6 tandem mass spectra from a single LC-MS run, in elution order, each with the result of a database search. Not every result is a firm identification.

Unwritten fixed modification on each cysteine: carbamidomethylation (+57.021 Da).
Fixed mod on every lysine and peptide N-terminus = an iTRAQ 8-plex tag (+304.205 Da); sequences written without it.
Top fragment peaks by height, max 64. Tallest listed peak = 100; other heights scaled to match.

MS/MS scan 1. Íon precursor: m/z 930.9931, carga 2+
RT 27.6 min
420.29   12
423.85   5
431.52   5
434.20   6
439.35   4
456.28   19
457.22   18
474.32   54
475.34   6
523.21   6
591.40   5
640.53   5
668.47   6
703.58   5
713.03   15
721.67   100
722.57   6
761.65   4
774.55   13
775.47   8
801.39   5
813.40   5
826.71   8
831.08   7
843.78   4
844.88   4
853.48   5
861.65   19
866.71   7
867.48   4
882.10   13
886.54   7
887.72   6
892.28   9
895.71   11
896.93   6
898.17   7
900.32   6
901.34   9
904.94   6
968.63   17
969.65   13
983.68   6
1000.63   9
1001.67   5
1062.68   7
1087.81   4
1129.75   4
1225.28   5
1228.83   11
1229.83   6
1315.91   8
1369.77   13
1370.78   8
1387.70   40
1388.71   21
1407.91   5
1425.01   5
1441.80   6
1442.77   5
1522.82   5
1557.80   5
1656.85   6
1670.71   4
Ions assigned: 420.29 b1; 456.28 y4-H2O; 474.32 y4; 475.34 y4 iso1; 703.58 y6; 721.67 y13++; 774.55 y7; 775.47 y7 iso1; 861.65 b5; 983.68 y9-NH3; 1000.63 y9; 1001.67 y9 iso1; 1087.81 b7; 1129.75 y10; 1228.83 y11; 1229.83 y11 iso1; 1369.77 b10-H2O; 1387.70 b10; 1388.71 b10 iso1; 1441.80 y13; 1442.77 y13 iso1
Leading candidate: N[Deamidated]GRVEIIANDQGNR
Confidence: very high, 99%
Source protein: Endoplasmic reticulum chaperone BiP (Hspa5, P06761); Position in protein: 47-60; Order not fixed by the main ion series: G2-R3, N9-D10, Q11-R14

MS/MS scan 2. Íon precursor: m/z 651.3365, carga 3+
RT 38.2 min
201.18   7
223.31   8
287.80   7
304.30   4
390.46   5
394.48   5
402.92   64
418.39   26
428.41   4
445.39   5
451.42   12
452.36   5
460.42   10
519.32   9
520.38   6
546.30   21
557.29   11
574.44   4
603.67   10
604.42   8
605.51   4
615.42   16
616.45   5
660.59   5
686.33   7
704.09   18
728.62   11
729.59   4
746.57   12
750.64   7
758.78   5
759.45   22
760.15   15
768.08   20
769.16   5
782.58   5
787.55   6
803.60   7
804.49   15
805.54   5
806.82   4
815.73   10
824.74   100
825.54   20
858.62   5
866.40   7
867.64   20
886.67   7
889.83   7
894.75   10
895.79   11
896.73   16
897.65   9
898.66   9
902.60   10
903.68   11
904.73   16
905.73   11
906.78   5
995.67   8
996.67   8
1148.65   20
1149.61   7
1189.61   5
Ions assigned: 223.31 y3++; 287.80 y4++; 390.46 a1; 402.92 y6++ or y10+++; 418.39 b1; 428.41 y3-NH3; 445.39 y3; 451.42 y7-H2O++; 460.42 y7++; 546.30 b2; 557.29 y4-NH3; 574.44 y4; 603.67 y10++; 615.42 b3-H2O; 660.59 y11++; 704.09 y12++; 728.62 b4-H2O; 746.57 b4; 768.08 y13++; 803.60 b5; 804.49 y6; 805.54 y6 iso1; 886.67 b6-H2O; 904.73 b6; 905.73 b6 iso1; 1148.65 b8; 1189.61 y10-NH3
Leading candidate: LQSIGTEN[Deamidated]TEENRR
Confidence: very high, 99%
Order not fixed by the main ion series: T9-E10, N12-R14

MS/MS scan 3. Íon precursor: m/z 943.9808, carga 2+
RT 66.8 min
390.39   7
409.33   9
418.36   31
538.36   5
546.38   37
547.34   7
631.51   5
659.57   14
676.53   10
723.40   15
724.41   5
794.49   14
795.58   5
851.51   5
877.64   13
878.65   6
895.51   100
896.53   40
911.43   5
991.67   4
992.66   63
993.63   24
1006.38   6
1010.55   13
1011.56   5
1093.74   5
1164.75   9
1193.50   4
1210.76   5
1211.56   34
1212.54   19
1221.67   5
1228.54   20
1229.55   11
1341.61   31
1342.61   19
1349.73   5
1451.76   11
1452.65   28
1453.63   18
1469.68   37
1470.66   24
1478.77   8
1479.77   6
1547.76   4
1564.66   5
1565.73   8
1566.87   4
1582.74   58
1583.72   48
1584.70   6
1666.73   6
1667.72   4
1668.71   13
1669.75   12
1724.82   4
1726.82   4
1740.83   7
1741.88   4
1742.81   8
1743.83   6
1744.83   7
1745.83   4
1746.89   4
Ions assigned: 390.39 a1; 409.33 y3; 418.36 b1; 538.36 y4; 546.38 b2; 547.34 b2 iso1; 631.51 a3; 659.57 b3; 723.40 y6; 724.41 y6 iso1; 794.49 y7; 795.58 y7 iso1; 877.64 b4; 878.65 b4 iso1; 895.51 y8; 896.53 y8 iso1; 992.66 b5; 993.63 b5 iso1; 1010.55 y9; 1011.56 y9 iso1; 1093.74 b6; 1164.75 b7; 1211.56 y10-NH3; 1212.54 y10-NH3 iso1; 1221.67 b8; 1228.54 y10; 1229.55 y10 iso1; 1341.61 y11; 1342.61 y11 iso1; 1349.73 b9; 1451.76 y12-H2O; 1452.65 y12-NH3; 1453.63 y12-NH3 iso1; 1469.68 y12; 1470.66 y12 iso1; 1478.77 b10; 1479.77 b10 iso1; 1547.76 b11-H2O; 1565.73 b11; 1566.87 b11 iso1
Leading candidate: LQIW[Dioxidation]DTAGQESFR
Confidence: high, 90%
Order not fixed by the main ion series: F12-R13

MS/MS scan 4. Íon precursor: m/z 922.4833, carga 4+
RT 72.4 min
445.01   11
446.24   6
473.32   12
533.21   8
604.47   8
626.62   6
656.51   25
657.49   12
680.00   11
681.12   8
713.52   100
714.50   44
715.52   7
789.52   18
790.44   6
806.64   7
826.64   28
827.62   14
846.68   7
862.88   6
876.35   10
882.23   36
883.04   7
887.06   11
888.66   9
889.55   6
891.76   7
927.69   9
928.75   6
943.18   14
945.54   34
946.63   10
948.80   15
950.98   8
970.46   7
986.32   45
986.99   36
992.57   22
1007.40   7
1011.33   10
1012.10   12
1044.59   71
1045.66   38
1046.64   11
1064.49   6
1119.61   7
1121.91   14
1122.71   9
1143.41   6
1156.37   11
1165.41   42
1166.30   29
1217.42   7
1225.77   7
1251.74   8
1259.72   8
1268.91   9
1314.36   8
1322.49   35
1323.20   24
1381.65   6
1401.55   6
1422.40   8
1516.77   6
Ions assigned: 445.01 b6++; 473.32 b7++; 604.47 b3; 656.51 y6; 657.49 y6 iso1; 680.00 y13++; 713.52 y7; 714.50 y7 iso1; 789.52 b5; 790.44 b5 iso1; 826.64 y8; 827.62 y8 iso1; 882.23 y24+++; 888.66 b6; 889.55 b6 iso1; 927.69 y9; 928.75 y9 iso1; 945.54 b7; 946.63 b7 iso1; 1007.40 b16++; 1044.59 b8; 1045.66 b8 iso1; 1121.91 b18++; 1156.37 b19-H2O++; 1165.41 b19++; 1217.42 y22++; 1322.49 y24++; 1422.40 b24-H2O++
Leading candidate: EVAGQVGVPLQDLM[Oxidation]VRNDSP[Oxidation]CGTTIGPILASR
Confidence: low, 55%
Other possibilities: EVAGQVGVP[Oxidation]LQDLMVRNDSP[Oxidation]CGTTIGPILASR [very low, 10%]
The fragments leave the site open.

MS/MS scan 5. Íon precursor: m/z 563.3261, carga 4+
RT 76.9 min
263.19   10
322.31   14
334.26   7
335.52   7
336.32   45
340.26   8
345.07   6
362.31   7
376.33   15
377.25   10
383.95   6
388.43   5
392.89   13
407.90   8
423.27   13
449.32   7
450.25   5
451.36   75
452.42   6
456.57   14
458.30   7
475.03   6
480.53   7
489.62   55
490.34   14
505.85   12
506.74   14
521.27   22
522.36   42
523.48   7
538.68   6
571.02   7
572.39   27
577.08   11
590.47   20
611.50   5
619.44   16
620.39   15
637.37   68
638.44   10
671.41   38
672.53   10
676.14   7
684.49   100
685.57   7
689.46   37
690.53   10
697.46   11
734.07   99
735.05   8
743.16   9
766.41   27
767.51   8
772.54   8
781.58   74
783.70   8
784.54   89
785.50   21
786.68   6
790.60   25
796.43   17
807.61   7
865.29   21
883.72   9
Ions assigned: no ion series assigned
Leading candidate: no reliable match

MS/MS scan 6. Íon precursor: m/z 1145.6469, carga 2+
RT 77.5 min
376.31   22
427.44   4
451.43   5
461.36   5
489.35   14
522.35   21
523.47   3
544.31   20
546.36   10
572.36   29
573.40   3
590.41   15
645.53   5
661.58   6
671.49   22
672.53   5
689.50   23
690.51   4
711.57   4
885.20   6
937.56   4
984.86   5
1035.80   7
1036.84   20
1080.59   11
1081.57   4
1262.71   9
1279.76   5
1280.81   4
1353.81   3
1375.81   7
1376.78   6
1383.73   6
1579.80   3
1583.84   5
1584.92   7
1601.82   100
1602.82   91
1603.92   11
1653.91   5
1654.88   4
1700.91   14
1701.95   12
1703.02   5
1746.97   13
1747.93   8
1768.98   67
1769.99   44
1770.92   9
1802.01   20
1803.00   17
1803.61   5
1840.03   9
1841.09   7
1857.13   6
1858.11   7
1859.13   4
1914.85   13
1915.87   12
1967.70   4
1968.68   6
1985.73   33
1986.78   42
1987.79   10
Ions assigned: no ion series assigned
Leading candidate: no peptide assigned

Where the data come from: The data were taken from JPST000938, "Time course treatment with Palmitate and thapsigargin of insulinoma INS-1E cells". Species sampled: Rattus rattus. Sample details: material: INS-1E insulinoma cells; strain: INS-1E. Proteins were proteolysed with trypsin. Fragmentation was carried out by CID, with LTQ Orbitrap Velos as the instrument. Low-resolution MS/MS; allow 0.5 m/z on fragment masses.